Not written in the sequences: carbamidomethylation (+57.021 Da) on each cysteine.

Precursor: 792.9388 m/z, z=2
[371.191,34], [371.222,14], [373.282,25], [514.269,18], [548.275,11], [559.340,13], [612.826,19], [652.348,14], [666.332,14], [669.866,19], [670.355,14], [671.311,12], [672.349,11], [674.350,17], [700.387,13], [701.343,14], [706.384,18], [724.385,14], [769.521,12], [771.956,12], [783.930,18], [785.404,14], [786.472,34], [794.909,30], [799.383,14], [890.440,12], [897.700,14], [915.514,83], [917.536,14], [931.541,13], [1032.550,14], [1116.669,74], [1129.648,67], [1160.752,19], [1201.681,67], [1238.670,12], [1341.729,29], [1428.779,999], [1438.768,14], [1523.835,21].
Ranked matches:
1. GVPMAK[hydroxyisobutyryl]EGNLELLK (possible)
Observed mass: 1583.863 Da
Peak labels: 373.282 y3, 514.269 PMAK[hydroxyisobutyryl] internal, 652.348 b6-18, 670.355 b6, 706.384 y12-17^2+, 783.930 p-18^2+, 786.472 y7, 915.514 y8, 1129.648 y9, 1428.779 y12, 1438.768 b13

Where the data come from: In terms of species, the sample is from Mus musculus. Recorded for this sample: material: kidney. enzyme=trypsin. Acquired on timsTOF Pro. Note that fragments of known charge are reported as if singly charged.